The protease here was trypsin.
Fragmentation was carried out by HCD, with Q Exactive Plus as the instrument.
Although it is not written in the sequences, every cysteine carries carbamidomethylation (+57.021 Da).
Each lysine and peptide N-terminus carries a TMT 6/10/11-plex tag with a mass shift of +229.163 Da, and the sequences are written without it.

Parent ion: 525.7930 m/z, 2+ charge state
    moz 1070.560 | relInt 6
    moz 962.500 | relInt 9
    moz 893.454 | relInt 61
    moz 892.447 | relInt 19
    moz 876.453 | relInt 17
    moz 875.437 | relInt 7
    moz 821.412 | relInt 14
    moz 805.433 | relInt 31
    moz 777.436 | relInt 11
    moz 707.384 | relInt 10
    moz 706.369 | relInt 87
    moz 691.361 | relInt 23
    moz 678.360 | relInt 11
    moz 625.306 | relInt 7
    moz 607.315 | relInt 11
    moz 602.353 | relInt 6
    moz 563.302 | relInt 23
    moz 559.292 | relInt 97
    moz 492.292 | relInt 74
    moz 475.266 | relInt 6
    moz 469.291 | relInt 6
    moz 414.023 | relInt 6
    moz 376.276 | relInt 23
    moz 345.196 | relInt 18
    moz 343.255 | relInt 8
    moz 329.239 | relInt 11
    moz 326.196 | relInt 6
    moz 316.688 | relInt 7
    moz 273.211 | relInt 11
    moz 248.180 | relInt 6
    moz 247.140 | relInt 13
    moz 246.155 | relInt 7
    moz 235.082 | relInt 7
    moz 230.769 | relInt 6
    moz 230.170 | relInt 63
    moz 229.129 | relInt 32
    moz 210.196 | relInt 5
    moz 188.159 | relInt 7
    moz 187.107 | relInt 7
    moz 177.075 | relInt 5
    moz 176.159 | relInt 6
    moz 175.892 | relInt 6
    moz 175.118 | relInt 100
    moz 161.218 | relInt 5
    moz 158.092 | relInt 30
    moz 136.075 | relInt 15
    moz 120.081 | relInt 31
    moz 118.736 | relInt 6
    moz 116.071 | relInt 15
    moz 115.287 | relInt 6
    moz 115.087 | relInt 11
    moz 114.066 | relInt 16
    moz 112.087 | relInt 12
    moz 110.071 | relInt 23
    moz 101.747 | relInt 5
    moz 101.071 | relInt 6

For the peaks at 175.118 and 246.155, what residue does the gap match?
Subtraction gives 71.037, which matches the residue mass of alanine (A) (71.037).

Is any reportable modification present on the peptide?
Nope.

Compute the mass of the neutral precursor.
Multiplying (m/z − 1.00728) by 2 gives a neutral mass of 1049.571 Da.

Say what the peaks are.
112.09 -> immonium R-NH3, 120.08 -> immonium F, 158.09 -> y1-NH3, 175.12 -> y1, 229.13 -> y2-NH3, 230.17 -> whole tag, 246.16 -> y2, 345.20 -> b1, 475.27 -> y4-NH3, 492.29 -> y4, 559.29 -> b3, 607.32 -> y5, 678.36 -> a4, 706.37 -> b4, 777.44 -> a5, 805.43 -> b5, 876.45 -> b6

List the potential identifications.
DVDFVAR
Match confidence: very high
Alternatives: none in contention

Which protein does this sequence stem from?
NEDD4-binding protein 1 (N4BP1, Q5ZLE9), residues 534 to 540.

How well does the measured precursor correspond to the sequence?
With a calculated m/z of 525.7927, the error comes to +0.6 ppm.